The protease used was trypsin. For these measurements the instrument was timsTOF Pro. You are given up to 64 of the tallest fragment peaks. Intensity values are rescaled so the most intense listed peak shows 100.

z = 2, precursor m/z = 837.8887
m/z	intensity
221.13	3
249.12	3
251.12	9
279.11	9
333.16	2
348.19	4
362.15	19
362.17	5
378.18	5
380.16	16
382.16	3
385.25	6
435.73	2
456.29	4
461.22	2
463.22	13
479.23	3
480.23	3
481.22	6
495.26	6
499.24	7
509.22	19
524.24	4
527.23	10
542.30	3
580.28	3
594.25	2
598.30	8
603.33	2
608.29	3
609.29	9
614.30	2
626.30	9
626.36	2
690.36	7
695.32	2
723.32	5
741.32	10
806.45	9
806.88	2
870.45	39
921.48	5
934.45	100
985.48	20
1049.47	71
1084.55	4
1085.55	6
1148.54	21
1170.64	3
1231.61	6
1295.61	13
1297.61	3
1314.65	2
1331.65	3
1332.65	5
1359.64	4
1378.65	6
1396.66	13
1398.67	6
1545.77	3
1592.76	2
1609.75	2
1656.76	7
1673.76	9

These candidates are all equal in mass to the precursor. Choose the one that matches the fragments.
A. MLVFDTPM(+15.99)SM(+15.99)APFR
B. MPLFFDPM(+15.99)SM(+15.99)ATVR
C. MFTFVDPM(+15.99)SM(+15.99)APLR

It's C: MFTFVDPM(+15.99)SM(+15.99)APLR. Ion matches (b and y): 0 for A, 0 for B and 14 for C.

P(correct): 99%
Peak assignments: y8 = 934.45; y9 = 1049.47; y8-CH4SO = 870.45; y10 = 1148.54; y9-CH4SO = 985.48; b4-H2O = 509.22; b3-H2O = 362.15; b3 = 380.16; internal TFVD = 463.22; y11 = 1295.61; y12 = 1396.66; b4 = 527.23; b6 = 741.32; b2 = 279.11; b5 = 626.30; a2 = 251.12; a5 = 598.30; a4 = 499.24; y6 = 690.36; y3 = 385.25; internal FTFV = 495.26; y12-H2O = 1378.65; y11-CH4SO = 1231.61; y12-CH4SO = 1332.65; y4 = 456.29; internal TFV = 348.19; y10-CH4SO = 1084.55; b5-H2O = 608.29; y5 = 603.33; y6-CH4SO = 626.36